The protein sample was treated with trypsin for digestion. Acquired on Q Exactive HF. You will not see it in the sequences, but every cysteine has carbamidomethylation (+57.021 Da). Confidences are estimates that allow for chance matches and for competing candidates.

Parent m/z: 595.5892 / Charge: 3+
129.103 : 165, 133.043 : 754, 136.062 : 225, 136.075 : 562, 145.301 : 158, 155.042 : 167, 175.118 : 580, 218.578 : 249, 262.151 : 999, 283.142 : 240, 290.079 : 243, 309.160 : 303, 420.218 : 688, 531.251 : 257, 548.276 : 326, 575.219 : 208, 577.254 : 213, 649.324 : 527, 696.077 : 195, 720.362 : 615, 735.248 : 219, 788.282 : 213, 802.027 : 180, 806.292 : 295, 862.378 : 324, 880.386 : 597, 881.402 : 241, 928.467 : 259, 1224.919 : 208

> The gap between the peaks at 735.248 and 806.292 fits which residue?
The observed gap, 71.044, agrees with the residue mass of alanine (A), 71.037.

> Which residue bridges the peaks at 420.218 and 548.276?
Gap 128.058: glutamine (Q), residue mass 128.059.

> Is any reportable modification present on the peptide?
No, nothing to report.

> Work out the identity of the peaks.
133.04 = C(cam) immonium, 175.12 = y1, 290.08 = internal CE, 420.22 = y4, 531.25 = y5-NH3, 548.28 = y5, 649.32 = y6, 720.36 = y7, 735.25 = b7, 788.28 = b8-H2O, 806.29 = b8, 862.38 = y8-H2O, 880.39 = y8

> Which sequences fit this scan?
SGSCEVDAVCATQSGTR
Posterior probability: 0.99

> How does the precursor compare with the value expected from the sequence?
Computed m/z 595.5894, giving -0.4 ppm error.

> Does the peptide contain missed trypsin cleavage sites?
Zero.

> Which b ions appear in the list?
b7 and b8.

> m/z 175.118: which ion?
The peak at m/z 175.118 is y1: the last residue (R), charge 1+.